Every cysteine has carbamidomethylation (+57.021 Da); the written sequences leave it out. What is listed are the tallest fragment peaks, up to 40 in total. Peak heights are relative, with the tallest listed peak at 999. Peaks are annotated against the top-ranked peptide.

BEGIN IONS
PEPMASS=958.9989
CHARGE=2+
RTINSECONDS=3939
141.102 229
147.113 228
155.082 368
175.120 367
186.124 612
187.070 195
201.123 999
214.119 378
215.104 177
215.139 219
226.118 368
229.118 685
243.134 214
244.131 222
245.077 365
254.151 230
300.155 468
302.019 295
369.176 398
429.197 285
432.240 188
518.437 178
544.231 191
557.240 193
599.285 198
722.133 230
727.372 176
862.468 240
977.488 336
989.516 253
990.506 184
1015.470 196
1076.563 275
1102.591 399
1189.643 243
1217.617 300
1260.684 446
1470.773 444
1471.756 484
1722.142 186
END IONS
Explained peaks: [(147.113, "y1 +K"), (862.468, "y7"), (977.488, "y8 +D"), (1076.563, "y9 +V"), (1189.643, "y10 +L"), (1260.684, "y11 +A"), (229.118, "b2 +DL"), (300.155, "b3 +A"), (544.231, "b5 +DE"), (201.123, "a2"), (429.197, "int. LADE")]
Likeliest peptide: DLADELALVDVMEDKLK - 98%
Mods: none
Elemental formula: C83H141N19O30S
Precursor mass error: +1.0 ppm
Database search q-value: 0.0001
Protein match: L-lactate dehydrogenase A chain (Ldha, P06151)
Observed mass: 1915.983 Da
Order not fixed by the main ion series: D1-L2, D4-E5, V11-L16

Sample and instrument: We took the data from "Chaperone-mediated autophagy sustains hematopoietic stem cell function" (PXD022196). Origin (species): Mus musculus. Recorded for this sample: material: LSK cells (Lin- Sca-1+ c-Kit+ hematopoietic stem and progenitor cells); method: GeLC-MS/MS, Q Exactive HF, positive ion mode; fraction: gel band 04. Digestion protease: trypsin.